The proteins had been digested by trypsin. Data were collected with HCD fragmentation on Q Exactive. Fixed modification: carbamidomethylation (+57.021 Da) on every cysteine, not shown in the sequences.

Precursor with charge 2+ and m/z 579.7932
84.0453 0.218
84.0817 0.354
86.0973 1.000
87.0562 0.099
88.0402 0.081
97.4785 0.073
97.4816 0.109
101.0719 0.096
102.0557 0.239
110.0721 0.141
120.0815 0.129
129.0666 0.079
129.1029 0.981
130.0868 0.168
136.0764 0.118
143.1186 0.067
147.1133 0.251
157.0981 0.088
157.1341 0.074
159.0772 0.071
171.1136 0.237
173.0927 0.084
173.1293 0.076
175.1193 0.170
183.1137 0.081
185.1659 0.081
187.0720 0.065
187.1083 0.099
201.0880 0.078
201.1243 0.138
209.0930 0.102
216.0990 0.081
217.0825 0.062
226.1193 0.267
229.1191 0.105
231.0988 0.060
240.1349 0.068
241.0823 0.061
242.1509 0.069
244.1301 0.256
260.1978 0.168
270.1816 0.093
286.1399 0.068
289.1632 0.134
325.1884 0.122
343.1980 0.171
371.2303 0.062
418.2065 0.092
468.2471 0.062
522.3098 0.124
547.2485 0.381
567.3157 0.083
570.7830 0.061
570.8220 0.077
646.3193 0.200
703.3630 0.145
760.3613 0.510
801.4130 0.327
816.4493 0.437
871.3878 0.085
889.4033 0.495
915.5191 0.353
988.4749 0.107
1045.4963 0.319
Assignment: IGVENVEENR
Est. probability: 99%
Formula: C47H79N15O19 | Calculated mass: 1157.5677 Da | Error: +3.6 ppm | Bond coverage: 9 of 9 | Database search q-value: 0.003 | Observed mass: 1157.572 Da | Termini: one end was not made by the enzyme
Peak labels:
* 84.0453 = imm. E-H2O
* 86.0973 = imm. L/I
* 87.0562 = imm. N
* 102.0557 = imm. E
* 143.1186 = a2
* 171.1136 = b2
* 175.1193 = y1
* 270.1816 = b3
* 286.1399 = internal-GVE
* 289.1632 = y2
* 418.2065 = y3
* 547.2485 = y4
* 570.7830 = prec-H2O++
* 646.3193 = y5
* 760.3613 = y6
* 871.3878 = y7-H2O
* 889.4033 = y7
* 988.4749 = y8
* 1045.4963 = y9